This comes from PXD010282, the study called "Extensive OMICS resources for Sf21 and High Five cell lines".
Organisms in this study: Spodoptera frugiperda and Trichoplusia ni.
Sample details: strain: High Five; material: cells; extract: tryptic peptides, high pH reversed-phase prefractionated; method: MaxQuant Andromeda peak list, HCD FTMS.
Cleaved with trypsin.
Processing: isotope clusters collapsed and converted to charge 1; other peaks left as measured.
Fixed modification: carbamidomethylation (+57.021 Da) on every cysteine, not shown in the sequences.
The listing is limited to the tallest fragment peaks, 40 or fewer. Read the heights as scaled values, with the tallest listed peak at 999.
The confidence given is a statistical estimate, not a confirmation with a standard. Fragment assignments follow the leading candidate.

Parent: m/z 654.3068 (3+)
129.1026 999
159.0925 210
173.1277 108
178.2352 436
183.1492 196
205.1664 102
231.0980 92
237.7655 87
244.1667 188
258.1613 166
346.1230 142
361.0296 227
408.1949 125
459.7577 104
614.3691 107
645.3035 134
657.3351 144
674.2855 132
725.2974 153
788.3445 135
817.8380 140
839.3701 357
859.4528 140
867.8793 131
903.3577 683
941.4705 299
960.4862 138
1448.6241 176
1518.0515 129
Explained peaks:
| m/z | ion |
|---|---|
| 408.1949 | y3 +M(ox)NK |
| 674.2855 | y5 +EH |
| 788.3445 | y6 +N |
| 903.3577 | y7 +D |
| 1448.6241 | y12 |
| 817.8380 | y13(2+) +W |
| 614.3691 | b5 |
| 129.1026 | y1-18 |
| 839.3701 | y7-64 |
| 941.4705 | b8-18 |
| 159.0925 | W immonium |
Top hit: KVVWTEDTVDNEHM(ox)NK - 0.90
Calculated monoisotopic mass: 1959.8996 Da | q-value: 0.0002 | Neutral mass: 1959.899 Da